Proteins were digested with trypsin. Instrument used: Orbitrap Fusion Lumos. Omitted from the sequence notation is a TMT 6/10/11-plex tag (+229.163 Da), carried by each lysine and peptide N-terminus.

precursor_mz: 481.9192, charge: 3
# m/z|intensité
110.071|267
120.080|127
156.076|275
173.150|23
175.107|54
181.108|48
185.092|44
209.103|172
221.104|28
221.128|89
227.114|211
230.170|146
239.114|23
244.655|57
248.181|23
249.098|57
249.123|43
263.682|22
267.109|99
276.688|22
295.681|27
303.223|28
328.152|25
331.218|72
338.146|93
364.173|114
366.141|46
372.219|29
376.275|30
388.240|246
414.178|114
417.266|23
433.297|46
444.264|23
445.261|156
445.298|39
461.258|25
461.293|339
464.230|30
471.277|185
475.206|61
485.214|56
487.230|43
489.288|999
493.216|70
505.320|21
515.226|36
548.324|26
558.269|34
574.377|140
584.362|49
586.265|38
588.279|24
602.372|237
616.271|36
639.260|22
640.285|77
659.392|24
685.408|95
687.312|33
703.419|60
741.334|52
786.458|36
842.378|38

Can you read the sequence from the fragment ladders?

Precursor neutral mass is 1442.736 Da (m/z 481.9192, charge state 3+).

y-ion series, C-terminus onward, starting at 19.018 (water plus a proton):
y1 156.076: +137.058 = H
y2 227.114: +71.038 = A
y3 364.173: +137.059 = H
y4 493.216: +129.043 = E
y5 640.285: +147.069 = F
y6 741.334: +101.049 = T
y7 842.378: +101.044 = T
Last y ion to whole peptide (MH+): 601.37 = an unread stretch

b fragments, read from the N-terminus, starting with one proton (1.007):
b1 331.218: +330.211 = T with the terminal +229.16
b2 388.240: +57.022 = G
b3 489.288: +101.048 = T
b4 602.372: +113.084 = L/I
b5 703.419: +101.047 = T

The peptide assignment is TGTITTFEHAH, for which the calculated mass is 1442.736 Da. The steps do not tell L from I, so the letters chosen there are not shown by the ladders.

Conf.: firm, 99%
Assignments: 156.076 [y1] | 227.114 [y2] | 364.173 [y3] | 493.216 [y4] | 640.285 [y5] | 741.334 [y6] | 842.378 [y7] | 331.218 [b1] | 388.240 [b2] | 489.288 [b3] | 602.372 [b4] | 703.419 [b5] | 209.103 [y2-H2O] | 475.206 [y4-H2O] | 471.277 [b3-H2O] | 584.362 [b4-H2O] | 685.408 [b5-H2O] | 786.458 [b6-H2O] | 303.223 [a1] | 461.293 [a3] | 574.377 [a4] | 221.128 [int. TF-CO] | 239.114 [int. EH-CO] | 249.098 [int. EH-H2O] | 249.123 [int. TF] | 267.109 [int. EH] | 338.146 [int. EHA] | 414.178 [int. FEH] | 485.214 [int. FEHA] | 515.226 [int. TFEH] | 110.071 [Imm-H] | 120.080 [Imm-F] | 230.170 [cleaved tag]